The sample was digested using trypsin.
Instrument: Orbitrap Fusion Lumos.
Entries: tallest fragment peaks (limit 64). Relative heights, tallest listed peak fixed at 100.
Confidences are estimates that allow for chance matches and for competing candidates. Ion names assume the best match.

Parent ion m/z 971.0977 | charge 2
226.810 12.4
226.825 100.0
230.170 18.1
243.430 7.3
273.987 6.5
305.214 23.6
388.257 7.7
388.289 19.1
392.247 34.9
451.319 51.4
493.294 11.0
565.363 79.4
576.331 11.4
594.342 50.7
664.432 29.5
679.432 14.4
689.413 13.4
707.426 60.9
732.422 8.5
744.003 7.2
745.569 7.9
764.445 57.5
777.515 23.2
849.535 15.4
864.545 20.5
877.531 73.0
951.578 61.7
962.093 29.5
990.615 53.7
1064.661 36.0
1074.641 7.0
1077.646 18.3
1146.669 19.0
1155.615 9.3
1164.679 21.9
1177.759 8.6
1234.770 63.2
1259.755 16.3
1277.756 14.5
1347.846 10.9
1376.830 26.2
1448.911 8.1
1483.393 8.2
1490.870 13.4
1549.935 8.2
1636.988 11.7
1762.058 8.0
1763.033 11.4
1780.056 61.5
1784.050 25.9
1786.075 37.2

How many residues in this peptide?
Peptide length = 13 residues.

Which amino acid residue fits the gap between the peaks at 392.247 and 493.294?
Gap: 101.047 | Match: threonine (T) | Residue mass: 101.048

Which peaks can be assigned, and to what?
565.363	y(2)
877.531	b(6)
1234.770	y(9)
951.578	y(6)
707.426	b(4)
764.445	b(5)
990.615	b(7)
451.319	y(1)
594.342	b(3)
1064.661	y(7)
392.247	b(1)
664.432	y(3)
962.093	precursor-H2O^2
1376.830	b(11)
305.214	intact tag
777.515	y(4)
1164.679	b(9)
864.545	y(5)
1146.669	b(9)-H2O
1077.646	b(8)
1259.755	b(10)-H2O
849.535	a(6)
1277.756	b(10)
679.432	a(4)
689.413	b(4)-H2O
1490.870	b(12)
576.331	b(3)-H2O
493.294	b(2)
1347.846	y(10)
1549.935	y(12)
1448.911	y(11)

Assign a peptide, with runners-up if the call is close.
- [TMTpro]-STTIGIISSLVNK[TMTpro], 99%

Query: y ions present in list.
y1, y2, y3, y4, y5, y6, y7, y9, y10, y11 and y12.

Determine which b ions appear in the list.
b1, b2, b3, b4, b5, b6, b7, b8, b9, b10, b11 and b12.

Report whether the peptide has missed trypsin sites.
None present.